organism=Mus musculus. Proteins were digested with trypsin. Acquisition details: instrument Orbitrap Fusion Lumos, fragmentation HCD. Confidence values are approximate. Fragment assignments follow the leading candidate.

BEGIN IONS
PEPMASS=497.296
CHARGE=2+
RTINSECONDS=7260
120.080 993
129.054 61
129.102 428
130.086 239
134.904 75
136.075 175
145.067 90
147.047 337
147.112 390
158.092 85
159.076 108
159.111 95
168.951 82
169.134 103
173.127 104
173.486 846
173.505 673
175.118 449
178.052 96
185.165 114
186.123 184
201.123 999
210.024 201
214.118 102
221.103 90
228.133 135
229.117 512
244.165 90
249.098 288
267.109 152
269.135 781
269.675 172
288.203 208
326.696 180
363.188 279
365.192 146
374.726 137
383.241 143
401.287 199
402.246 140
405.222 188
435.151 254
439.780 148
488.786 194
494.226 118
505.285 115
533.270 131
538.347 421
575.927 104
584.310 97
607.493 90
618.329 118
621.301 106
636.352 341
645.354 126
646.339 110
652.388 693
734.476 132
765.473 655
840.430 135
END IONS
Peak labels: y1-NH3 158.092, y1 175.118, a2 201.123, b2 229.117, y2 288.203, y5^2 326.696, int HLN 365.192, y6-NH3^2 374.726, y6^2 383.241, y3 402.246, prec-NH3^2 488.786, y5 652.388, y6 765.473
Proposed peptide: EVIHLNLR
Conf.: 65%
Close rivals: EVHILNLR, probability 10%
Precursor neutral mass: 992.577 Da